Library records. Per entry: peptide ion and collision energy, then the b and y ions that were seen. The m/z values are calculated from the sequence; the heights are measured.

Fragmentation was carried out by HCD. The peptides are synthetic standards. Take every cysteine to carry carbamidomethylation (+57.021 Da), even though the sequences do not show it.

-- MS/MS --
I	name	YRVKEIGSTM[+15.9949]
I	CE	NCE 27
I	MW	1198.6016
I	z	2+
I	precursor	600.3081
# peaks
166.053;999 [y1]
267.101;802 [y2]
320.172;131 [b2]
354.133;164 [y3]
395.235;16 [b6 2+]
411.154;279 [y4]
419.240;65 [b3]
423.745;33 [b7 2+]
467.261;82 [b8 2+]
517.785;377 [b9 2+]
518.776;33 [y9 2+]
524.238;262 [y5]
547.335;344 [b4]
653.281;82 [y6]
676.378;475 [b5]
781.376;33 [y7]
789.462;557 [b6]
846.483;344 [b7]
880.444;65 [y8]
933.515;295 [b8]
1034.563;246 [b9]

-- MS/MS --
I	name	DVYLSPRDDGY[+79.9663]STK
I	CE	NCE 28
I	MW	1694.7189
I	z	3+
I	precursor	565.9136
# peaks
147.113;40 [y1]
215.103;110 [b2]
248.160;20 [y2]
335.193;20 [y3]
378.166;50 [b3]
559.729;120 [y9 2+]
603.245;410 [y10 2+]
635.244;40 [y5]
659.787;350 [y11 2+]
741.319;999 [y12 2+]

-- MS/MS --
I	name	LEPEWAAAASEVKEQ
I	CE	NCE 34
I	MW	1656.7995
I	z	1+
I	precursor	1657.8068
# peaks
243.134;110 [b2]
404.214;999 [y3]
469.229;210 [b4]
503.282;500 [y4]
632.325;160 [y5]
655.309;260 [b5]
719.357;390 [y6]
726.346;470 [b6]
790.394;350 [y7]
797.383;500 [b7]
861.431;440 [y8]
868.420;619 [b8]
932.468;290 [y9]
939.457;470 [b9]
1003.505;180 [y10]
1026.489;100 [b10]
1155.532;110 [b11]
1189.585;110 [y11]
1415.680;649 [y13]
1511.738;280 [b14]

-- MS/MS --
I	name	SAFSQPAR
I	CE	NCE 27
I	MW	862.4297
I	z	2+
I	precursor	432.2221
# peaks
159.076;280 [b2]
175.119;70 [y1]
236.137;30 [y4 2+]
246.156;10 [y2]
279.653;20 [y5 2+]
306.145;110 [b3]
343.209;629 [y3]
353.188;230 [y6 2+]
393.177;30 [b4]
471.267;280 [y4]
521.235;10 [b5]
558.299;999 [y5]
705.368;859 [y6]
776.405;20 [y7]

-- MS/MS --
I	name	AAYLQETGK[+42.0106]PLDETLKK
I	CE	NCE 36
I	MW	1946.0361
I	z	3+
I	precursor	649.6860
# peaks
143.081;90 [b2]
147.113;100 [y1]
275.208;100 [y2]
306.145;270 [b3]
388.292;40 [y3]
419.229;40 [b4]
472.277;130 [y8 2+]
489.340;90 [y4]
547.287;10 [b5]
557.329;30 [y9 2+]
618.382;110 [y5]
636.364;40 [y11 2+]
676.330;20 [b6]
733.409;180 [y6]
764.914;20 [y13 2+]
821.457;30 [y14 2+]
846.493;80 [y7]
943.546;999 [y8]
1113.651;40 [y9]
1170.673;120 [y10]
1271.721;120 [y11]
1400.763;60 [y12]

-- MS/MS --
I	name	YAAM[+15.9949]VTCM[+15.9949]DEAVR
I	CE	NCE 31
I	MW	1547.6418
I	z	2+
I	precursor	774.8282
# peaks
175.119;170 [y1]
235.108;430 [b2]
274.187;70 [y2]
306.145;420 [b3]
345.224;150 [y3]
448.684;30 [y7 2+]
453.180;340 [b4]
474.267;190 [y4]
499.208;60 [y8 2+]
548.742;40 [y9 2+]
552.249;60 [b5]
589.294;150 [y5]
622.259;90 [y10 2+]
653.296;20 [b6]
657.778;80 [y11 2+]
693.297;30 [y12 2+]
736.329;110 [y6]
896.360;380 [y7]
997.408;999 [y8]
1096.476;529 [y9]
1243.512;80 [y10]
1314.549;60 [y11]
1385.586;20 [y12]

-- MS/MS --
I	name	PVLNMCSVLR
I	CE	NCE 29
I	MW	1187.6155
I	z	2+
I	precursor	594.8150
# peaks
175.119;90 [y1]
197.128;509 [b2]
288.203;10 [y2]
310.213;120 [b3]
424.255;70 [b4]
474.303;50 [y4]
496.754;20 [y8 2+]
634.334;180 [y5]
765.375;210 [y6]
879.418;509 [y7]
992.502;999 [y8]
1091.570;190 [y9]

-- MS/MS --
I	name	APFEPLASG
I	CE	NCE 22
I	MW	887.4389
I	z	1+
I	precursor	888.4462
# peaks
169.097;20 [b2]
316.166;20 [b3]
444.245;999 [y5]
445.208;320 [b4]
542.261;50 [b5]
573.288;120 [y6]
655.345;340 [b6]
720.356;40 [y7]
726.382;739 [b7]
813.414;350 [b8]
817.409;60 [y8]

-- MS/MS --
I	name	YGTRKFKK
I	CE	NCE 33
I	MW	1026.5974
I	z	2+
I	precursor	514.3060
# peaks
147.113;539 [y1]
221.092;50 [b2]
275.208;150 [y2]
377.206;60 [b6 2+]
404.264;60 [y6 2+]
422.276;40 [y3]
432.774;90 [y7 2+]
441.253;849 [b7 2+]
478.241;110 [b4]
550.371;20 [y4]
606.336;250 [b5]
753.404;370 [b6]
807.520;40 [y6]
864.541;180 [y7]
881.499;999 [b7]

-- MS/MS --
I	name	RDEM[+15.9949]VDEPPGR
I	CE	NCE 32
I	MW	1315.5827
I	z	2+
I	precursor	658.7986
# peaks
175.119;130 [y1]
272.135;70 [b2]
329.193;20 [y3]
401.178;70 [b3]
426.246;999 [y4]
446.179;20 [b7 2+]
555.289;549 [y5]
647.282;20 [b5]
670.315;20 [y6]
762.309;340 [b6]
769.384;30 [y7]
891.351;380 [b7]
1142.478;30 [b10]
1160.489;30 [y10]